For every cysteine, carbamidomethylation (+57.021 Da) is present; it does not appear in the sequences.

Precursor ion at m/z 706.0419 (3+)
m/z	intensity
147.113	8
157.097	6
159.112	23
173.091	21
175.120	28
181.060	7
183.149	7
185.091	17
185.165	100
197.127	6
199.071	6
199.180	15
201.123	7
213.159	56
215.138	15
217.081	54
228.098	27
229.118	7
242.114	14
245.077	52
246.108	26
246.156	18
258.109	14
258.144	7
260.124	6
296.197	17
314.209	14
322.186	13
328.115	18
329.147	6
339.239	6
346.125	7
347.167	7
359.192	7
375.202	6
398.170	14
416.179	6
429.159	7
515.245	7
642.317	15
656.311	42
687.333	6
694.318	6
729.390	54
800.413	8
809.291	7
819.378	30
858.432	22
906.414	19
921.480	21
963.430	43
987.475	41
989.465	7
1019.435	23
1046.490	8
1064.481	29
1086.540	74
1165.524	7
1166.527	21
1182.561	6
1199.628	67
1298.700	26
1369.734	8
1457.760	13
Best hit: VLTASSTSAVIVEEPKEEAR (99%)
PTMs: none
Molecular formula: C90H154N24O34
Calculated mass: 2115.1059 Da
Precursor mass error: -1.0 ppm
Share of listed intensity explained: 53%
Protein: LOW protein: ammonium transporter 1-like protein (LOC100797094, C6TCG5)
Order taken from the database: V1-L2, A4-S8, P15-E17
Explained peaks: internal TA (173.091), y1 (175.120), a2 (185.165), internal LT-H2O (197.127), internal VE-CO (201.123), b2 (213.159), internal LT (215.138), internal ASS-H2O (228.098), internal VE (229.118), internal TAS-H2O (242.114), internal ASS (246.108), y2 (246.156), internal KE (258.144), internal TAS (260.124), b3-H2O (296.197), b3 (314.209), internal TSAV (359.192), y3 (375.202), y6 (729.390), b9-H2O (800.413), y7 (858.432), y8 (987.475), y9 (1086.540), y10 (1199.628), y11 (1298.700), y12 (1369.734)
Probably co-isolated: DETTGSYGNYFR, 2+, precursor 705.30. Ions: b2 (245.077), y2 (322.186), b3 (346.125), y5 (656.311), y6 (819.378), y7 (906.414), y8 (963.430), y9 (1064.481), y10 (1165.524)

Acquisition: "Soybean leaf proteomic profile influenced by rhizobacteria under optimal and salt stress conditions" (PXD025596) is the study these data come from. Origin (species): Glycine max. Conditions of this sample: material: leaf; setting: growth chamber, vermiculite; time: 28 days after planting. Protease for the digest: trypsin. Data acquired on Q Exactive HF.